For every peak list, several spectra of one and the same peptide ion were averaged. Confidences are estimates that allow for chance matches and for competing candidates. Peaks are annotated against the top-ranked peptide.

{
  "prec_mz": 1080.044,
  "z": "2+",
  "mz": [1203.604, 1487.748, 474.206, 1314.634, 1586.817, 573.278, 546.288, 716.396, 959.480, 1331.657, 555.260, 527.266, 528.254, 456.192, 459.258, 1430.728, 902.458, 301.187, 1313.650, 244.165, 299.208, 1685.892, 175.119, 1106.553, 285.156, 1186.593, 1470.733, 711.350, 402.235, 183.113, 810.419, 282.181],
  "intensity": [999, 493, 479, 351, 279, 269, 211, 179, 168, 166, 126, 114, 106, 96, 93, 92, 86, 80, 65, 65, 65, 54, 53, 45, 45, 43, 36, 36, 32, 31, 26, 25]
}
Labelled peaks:
- y2, 244.165
- y3, 301.187
- y4, 402.235
- y5, 459.258
- y6, 546.288
- y8, 716.396
- y10, 902.458
- y11, 959.480
- y12, 1106.553
- y13, 1203.604
- y14, 1331.657
- y15, 1430.728
- y16, 1487.748
- y17, 1586.817
- y18, 1685.892
- b5, 474.206
- b6, 573.278
- y14-H2O, 1313.650
- y16-NH3, 1470.733
- b5-H2O, 456.192
- b6-H2O, 555.260
- b8-H2O, 711.350
- b9-H2O, 810.419
- internal GVQ, 285.156
Possible sequences:
1. N(deam)MVGAVVGVQPFGGEGLSGTGPK | 0.99
Chemical formula: C94H151N25O31S
Backbone bonds with an ion: 15 of 22
Protein match: Bifunctional protein PutA (putA, P09546)
Protein's organism: Escherichia coli
Order not shown by the fragments: N1-A5, G14-E15, G16-L17, P22-K23

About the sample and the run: Species of origin: Escherichia coli. How were the ions fragmented? By HCD.